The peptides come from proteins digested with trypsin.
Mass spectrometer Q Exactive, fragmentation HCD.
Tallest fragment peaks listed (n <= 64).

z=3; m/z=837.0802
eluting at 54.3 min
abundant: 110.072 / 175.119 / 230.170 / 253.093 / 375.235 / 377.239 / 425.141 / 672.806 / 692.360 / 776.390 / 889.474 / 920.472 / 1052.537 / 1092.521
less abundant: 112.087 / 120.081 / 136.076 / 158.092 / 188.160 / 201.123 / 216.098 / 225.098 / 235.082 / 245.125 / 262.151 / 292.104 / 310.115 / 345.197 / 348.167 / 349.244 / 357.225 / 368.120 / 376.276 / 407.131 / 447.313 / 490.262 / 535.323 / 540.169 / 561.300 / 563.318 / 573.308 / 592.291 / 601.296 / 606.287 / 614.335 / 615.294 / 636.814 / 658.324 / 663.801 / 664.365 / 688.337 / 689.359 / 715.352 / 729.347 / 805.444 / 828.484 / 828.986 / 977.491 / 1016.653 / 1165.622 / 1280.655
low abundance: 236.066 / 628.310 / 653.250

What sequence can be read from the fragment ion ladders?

Precursor m/z 837.0802, charge 3+, neutral mass 2508.219 Da.

Series: y; read from: C-terminus; start: water plus a proton (19.018):
y1 175.119: +156.101 = R
y2 262.151: +87.032 = S
y3 375.235: +113.084 = L/I
y4 490.262: +115.027 = D
y5 561.300: +71.038 = A
y6 689.359: +128.059 = Q
y7 776.390: +87.031 = S
y8 889.474: +113.084 = L/I
y9 1052.537: +163.063 = Y
y10 1165.622: +113.085 = L/I
y11 1280.655: +115.033 = D
MH+ minus the last y ion: 1228.57 = an unassigned stretch

b series from the N-terminal end, starting value H+ (1.007):
b1 377.239: +376.232 = F with the terminal +229.16
b2 563.318: +186.079 = W
b3 692.360: +129.042 = E
b4 805.444: +113.084 = L/I
b5 920.472: +115.028 = D
b6 977.491: +57.019 = G
b7 1092.521: +115.030 = D

The complement of y 1280.655 lies 137.06 from b 1092.521: H

The peptide in the match is [+229.1629]-FWELDGDHDLYISQADLSR, at 2508.212 Da by calculation. Telling L from I takes more than these masses.

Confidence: confident
What each peak is: imm H = 110.07 | imm R-NH3 = 112.09 | imm F = 120.08 | imm Y = 136.08 | y1-NH3 = 158.09 | y1 = 175.12 | int(IS) = 201.12 | int(SQ) = 216.10 | int(DH-CO) = 225.10 | whole tag = 230.17 | y2-NH3 = 245.13 | int(DH) = 253.09 | y2 = 262.15 | int(GDH) = 310.12 | a1 = 349.24 | y3-H2O = 357.23 | int(DHD) = 368.12 | y3 = 375.24 | b1 = 377.24 | int(DGDH) = 425.14 | y4 = 490.26 | a2 = 535.32 | y5 = 561.30 | b2 = 563.32 | b8-H2O 2+ = 606.29 | b8 2+ = 615.29 | b9-H2O 2+ = 663.80 | a3 = 664.37 | b9 2+ = 672.81 | y6 = 689.36 | b3 = 692.36 | b10 2+ = 729.35 | y7 = 776.39 | b4 = 805.44 | y8 = 889.47 | b5 = 920.47 | b6 = 977.49 | y9 = 1052.54 | b7 = 1092.52 | y10 = 1165.62 | y11 = 1280.66